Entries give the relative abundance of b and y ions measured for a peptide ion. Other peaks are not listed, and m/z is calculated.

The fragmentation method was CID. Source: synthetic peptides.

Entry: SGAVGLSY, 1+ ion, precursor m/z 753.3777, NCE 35
485.272,100 b6
572.304,83 b7
538.287,32 y5
439.219,18 y4
269.113,9 y2
372.188,9 b5
609.324,7 y6
315.166,5 b4
382.197,4 y3

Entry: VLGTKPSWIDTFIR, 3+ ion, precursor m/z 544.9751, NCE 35
710.883,100 y12^2+
651.346,11 y5
767.425,8 y13^2+
536.319,7 y4
213.160,6 b2
491.790,4 b9^2+
869.488,4 b8
435.271,3 y3
382.719,2 y6^2+
519.274,2 y8^2+
599.827,2 b11^2+
682.372,2 y11^2+
764.430,2 y6
288.203,1 y2
499.324,1 b5

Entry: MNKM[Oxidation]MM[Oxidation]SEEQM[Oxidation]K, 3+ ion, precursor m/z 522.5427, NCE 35
717.790,100 y11^2+
660.769,44 y10^2+
508.189,35 b8^2+
767.324,19 y6
551.249,14 y4
680.292,14 y5
710.258,11 b11^2+
443.668,9 b7^2+
596.721,7 y9^2+
652.262,7 b5
400.152,6 b6^2+
457.683,6 y7^2+
246.091,5 b2
422.207,5 y3
636.740,5 b10^2+
572.711,4 b9^2+
384.166,3 y6^2+
276.128,2 y4^2+
294.148,2 y2
374.186,1 b3
799.297,1 b6
914.359,1 y7

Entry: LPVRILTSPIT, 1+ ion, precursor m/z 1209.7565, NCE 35
1090.698,100 b10
880.561,12 b8
999.620,10 y9
466.314,8 b4
900.551,8 y8
977.614,5 b9
579.398,4 b5
692.482,4 b6
793.529,4 b7
1096.672,3 y10
631.366,2 y6
744.450,2 y7
518.282,1 y5

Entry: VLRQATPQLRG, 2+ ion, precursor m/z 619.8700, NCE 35
870.479,100 y8
570.336,83 y5
669.404,70 b6
582.354,62 b10^2+
742.421,58 y7
369.261,39 b3
568.357,36 b5
894.516,36 b8
671.383,33 y6
513.794,27 y9^2+
497.319,20 b4
504.303,14 b9^2+
1007.600,14 b9
284.682,8 b5^2+
345.224,8 y3
213.160,6 b2
447.761,6 b8^2+
473.283,6 y4
285.672,5 y5^2+
232.140,3 y2
371.714,3 y7^2+
335.206,2 b6^2+
336.195,2 y6^2+
1026.580,2 y9

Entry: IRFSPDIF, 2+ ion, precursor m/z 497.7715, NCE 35
829.457,100 b7
415.232,80 b7^2+
166.086,31 y1
716.373,20 b6
504.293,6 b4
491.250,5 y4
725.350,5 y6
270.192,4 b2
279.170,4 y2
252.650,2 b4^2+
358.690,2 b6^2+

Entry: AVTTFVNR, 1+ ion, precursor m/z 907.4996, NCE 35
619.345,100 b6
520.277,88 b5
535.299,63 y4
636.346,49 y5
737.394,43 y6
272.160,41 b3
388.230,22 y3
733.388,18 b7
373.208,16 b4
836.462,16 y7
289.162,14 y2

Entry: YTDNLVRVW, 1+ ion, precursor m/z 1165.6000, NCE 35
786.462,100 y6
862.442,27 b7
961.510,10 b8
901.489,5 y7
672.419,3 y5
607.272,2 b5
706.341,2 b6
460.267,1 y3

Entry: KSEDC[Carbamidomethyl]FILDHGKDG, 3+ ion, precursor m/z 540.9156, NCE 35
746.822,100 y13^2+
741.353,32 y7
628.269,22 y6
767.303,22 b6
513.242,19 y5
715.840,15 b12^2+
257.124,13 y5^2+
581.271,13 y10^2+
638.785,12 y11^2+
703.306,12 y12^2+
880.387,12 b7
376.183,10 y4
371.180,8 y7^2+
620.234,8 b5
460.204,7 b4
651.793,6 b11^2+
854.437,6 y8
314.638,5 y6^2+
623.282,5 b10^2+
1108.498,5 b9
427.722,4 y8^2+
191.066,3 y2
319.161,2 y3
384.155,2 b6^2+
501.256,2 y9^2+
993.471,2 b8
1001.505,2 y9

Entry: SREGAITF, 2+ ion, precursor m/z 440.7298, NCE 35
715.373,100 b7
614.326,99 b6
267.134,82 y2
166.086,51 y1
358.190,31 b7^2+
501.242,12 b5
380.218,8 y3
244.140,5 b2
637.319,5 y6
215.606,4 b4^2+
373.183,2 b3
397.214,1 y7^2+
430.204,1 b4

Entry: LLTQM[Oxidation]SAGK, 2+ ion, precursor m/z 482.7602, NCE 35
738.345,100 y7
369.676,30 y7^2+
227.175,22 b2
637.297,11 y6
426.218,9 y8^2+
328.223,7 b3
509.239,7 y5
204.134,4 y2
362.203,4 y4
761.386,4 b7
603.317,2 b5
851.429,2 y8